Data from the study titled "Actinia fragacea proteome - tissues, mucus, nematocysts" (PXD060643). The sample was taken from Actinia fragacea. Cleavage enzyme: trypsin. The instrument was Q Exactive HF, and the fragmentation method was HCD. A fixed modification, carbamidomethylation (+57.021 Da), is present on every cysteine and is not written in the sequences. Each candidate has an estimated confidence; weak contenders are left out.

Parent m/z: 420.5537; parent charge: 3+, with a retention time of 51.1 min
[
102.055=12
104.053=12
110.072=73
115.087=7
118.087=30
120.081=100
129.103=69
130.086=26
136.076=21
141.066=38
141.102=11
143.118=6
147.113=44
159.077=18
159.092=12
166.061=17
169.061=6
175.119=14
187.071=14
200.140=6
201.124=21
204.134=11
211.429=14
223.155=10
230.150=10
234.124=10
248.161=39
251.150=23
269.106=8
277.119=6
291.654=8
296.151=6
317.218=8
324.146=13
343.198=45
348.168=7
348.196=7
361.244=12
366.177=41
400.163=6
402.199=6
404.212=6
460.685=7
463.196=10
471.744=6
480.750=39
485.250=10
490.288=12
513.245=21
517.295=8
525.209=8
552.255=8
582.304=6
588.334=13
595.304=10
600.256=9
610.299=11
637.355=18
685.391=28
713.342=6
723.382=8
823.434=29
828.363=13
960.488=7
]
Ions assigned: 147.113 [y1]; 248.161 [y2]; 361.244 [y3]; 490.288 [y4]; 637.355 [y5]; 823.434 [y6]; 960.488 [y7]; 480.750 [y7++]; 187.071 [b2]; 129.103 [y1-H2O]; 130.086 [y1-NH3]; 230.150 [y2-H2O]; 471.744 [y7-H2O++]; 169.061 [b2-H2O]; 159.077 [a2]; 223.155 [int. IH-CO]; 251.150 [int. IH]; 277.119 [int. FE]; 296.151 [int. HW-CO]; 324.146 [int. HW]; 366.177 [int. DIH]; 463.196 [int. WFE]; 552.255 [int. DIHW]; 600.256 [int. HWFE]; 102.055 [imm(E)]; 110.072 [imm(H)]; 120.081 [imm(F)]; 159.092 [imm(W)]
Peptide matches: {"ADIHWFEITK": "secure"}
Molecular formula: C60H86N14O16 | Calculated mass: 1258.6346 Da | Mass error: +3.7 ppm | Matched intensity: 59% | Bonds covered: 8 of 9 | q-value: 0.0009 | Protein match: Protein piccolo-like (LOC116297706, A0A6P8HZQ0) | Precursor neutral mass: 1258.639 Da | Residues whose order the peaks leave open: A1-D2